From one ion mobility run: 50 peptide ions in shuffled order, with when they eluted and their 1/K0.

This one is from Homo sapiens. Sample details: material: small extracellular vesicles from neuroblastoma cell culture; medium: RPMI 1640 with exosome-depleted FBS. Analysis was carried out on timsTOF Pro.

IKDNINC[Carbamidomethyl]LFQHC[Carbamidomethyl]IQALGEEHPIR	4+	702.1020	38.8	0.923
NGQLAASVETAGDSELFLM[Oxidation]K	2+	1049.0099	39.0	1.299
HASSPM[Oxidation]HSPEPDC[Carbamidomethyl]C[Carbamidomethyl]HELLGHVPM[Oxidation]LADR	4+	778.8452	24.5	0.968
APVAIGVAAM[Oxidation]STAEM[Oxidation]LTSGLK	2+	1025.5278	44.7	1.321
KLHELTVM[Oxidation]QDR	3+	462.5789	10.5	0.785
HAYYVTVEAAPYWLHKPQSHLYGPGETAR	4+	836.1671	31.1	1.023
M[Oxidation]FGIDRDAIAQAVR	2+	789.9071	30.9	1.055
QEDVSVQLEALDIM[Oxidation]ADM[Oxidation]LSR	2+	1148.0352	45.6	1.252
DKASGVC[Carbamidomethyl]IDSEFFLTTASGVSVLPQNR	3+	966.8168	49.2	1.193
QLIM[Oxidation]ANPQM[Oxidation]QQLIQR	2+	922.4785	27.3	1.121
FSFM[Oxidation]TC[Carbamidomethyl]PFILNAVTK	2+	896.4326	49.6	1.096
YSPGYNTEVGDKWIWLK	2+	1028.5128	39.3	1.194
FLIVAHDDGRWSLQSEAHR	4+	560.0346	29.2	0.831
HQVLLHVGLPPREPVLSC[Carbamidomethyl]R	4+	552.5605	28.9	0.899
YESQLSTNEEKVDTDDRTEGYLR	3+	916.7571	22.4	1.069
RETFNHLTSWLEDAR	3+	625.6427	33.0	0.853
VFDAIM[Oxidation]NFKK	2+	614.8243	24.2	0.956
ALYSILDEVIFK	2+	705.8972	56.5	1.007
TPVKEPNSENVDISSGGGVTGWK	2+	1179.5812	26.5	1.232
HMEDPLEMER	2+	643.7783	22.3	0.924
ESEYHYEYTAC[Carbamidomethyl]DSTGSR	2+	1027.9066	15.8	1.133
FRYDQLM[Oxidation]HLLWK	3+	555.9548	39.6	0.819
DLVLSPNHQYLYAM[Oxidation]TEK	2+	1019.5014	31.2	1.191
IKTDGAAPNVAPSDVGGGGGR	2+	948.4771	17.1	1.115
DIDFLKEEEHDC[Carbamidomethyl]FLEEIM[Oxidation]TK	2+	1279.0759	43.9	1.303
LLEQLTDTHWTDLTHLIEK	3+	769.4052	48.3	1.019
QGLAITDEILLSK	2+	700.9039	42.8	1.002
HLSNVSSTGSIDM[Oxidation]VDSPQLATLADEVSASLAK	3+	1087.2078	50.8	1.070
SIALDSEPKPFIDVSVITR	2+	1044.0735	43.6	1.241
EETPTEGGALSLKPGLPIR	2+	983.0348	34.2	1.144
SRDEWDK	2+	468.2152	9.2	0.791
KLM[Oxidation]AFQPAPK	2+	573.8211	13.5	0.895
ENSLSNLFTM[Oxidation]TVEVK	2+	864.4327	44.3	1.109
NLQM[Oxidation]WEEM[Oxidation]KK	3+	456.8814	14.1	0.741
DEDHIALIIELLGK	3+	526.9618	55.0	0.815
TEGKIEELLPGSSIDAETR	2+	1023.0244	32.5	1.187
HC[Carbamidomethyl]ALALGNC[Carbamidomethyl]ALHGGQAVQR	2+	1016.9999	19.3	1.252
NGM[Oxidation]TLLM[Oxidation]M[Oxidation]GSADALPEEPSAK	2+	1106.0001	30.7	1.212
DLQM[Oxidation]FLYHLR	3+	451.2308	41.8	0.763
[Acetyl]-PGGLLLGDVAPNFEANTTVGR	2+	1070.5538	47.9	1.213
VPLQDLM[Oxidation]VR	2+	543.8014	27.1	0.877
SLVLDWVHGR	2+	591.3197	33.8	0.903
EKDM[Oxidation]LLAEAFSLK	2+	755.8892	38.1	1.025
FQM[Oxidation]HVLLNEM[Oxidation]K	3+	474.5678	17.0	0.803
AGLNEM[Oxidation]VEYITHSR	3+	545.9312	25.8	0.821
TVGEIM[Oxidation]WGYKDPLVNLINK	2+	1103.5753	46.5	1.283
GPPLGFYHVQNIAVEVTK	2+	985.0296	38.5	1.230
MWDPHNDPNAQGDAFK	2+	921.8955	22.4	1.113
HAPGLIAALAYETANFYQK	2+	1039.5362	49.4	1.308
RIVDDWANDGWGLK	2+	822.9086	35.4	1.069